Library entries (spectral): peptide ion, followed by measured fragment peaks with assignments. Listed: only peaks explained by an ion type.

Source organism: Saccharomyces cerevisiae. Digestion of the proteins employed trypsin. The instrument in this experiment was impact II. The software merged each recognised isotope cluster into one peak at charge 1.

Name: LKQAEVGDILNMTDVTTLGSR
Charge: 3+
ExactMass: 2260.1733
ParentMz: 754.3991
x: [848.436,1982.040,733.415,634.352,841.444,301.162,432.254,949.492,319.167,533.304,954.528,441.274]
intensity: [100,81,64,61,42,31,27,26,22,22,19,17]
ann: ["y8","b19-H2O","y7","y6","b8","y3-H2O","y4","y9","y3","y5","b9","b4"]
Probability correct: 0.99

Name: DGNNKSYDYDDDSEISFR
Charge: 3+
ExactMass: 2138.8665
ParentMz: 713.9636
x: [894.360,522.306,409.221,651.346,968.429,853.405,1402.501,779.327,1600.553,1083.451,1154.442,1172.449,1057.411,1489.548,876.333,509.150,1287.477,346.085,720.374,707.956,1228.529,599.246,1269.467,1246.508,529.238,305.162,369.693,616.275]
intensity: [100,74,57,42,35,34,25,24,23,21,18,17,14,12,12,10,10,9,9,8,8,8,8,7,7,7,7,7]
ann: ["b8","y4","y3","y5","y8","y7","b12","b7","b14-H2O","y9","b10-H2O","b10","b9","b13","b8-H2O","internal-DYDD","b11","internal-DDD","y6-H2O","precursor-H2O 3+","y10-H2O","b6-NH3","b11-H2O","y10","b5","y2-NH3","y6 2+","b6"]
Probability correct: 0.99

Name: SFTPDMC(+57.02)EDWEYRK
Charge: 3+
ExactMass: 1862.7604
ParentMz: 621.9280
x: [1528.617,1629.666,207.113,716.286,235.109,336.155,595.319,1611.657,781.405,755.812,449.215,615.918,448.716]
intensity: [100,52,15,15,13,12,10,8,6,3,3,3,2]
ann: ["y11","y12","a2","y10 2+","b2","b3","y4","y12-H2O","y5","y11-H2O 2+","internal-EYR","precursor-H2O 3+","y6 2+"]
Probability correct: 0.99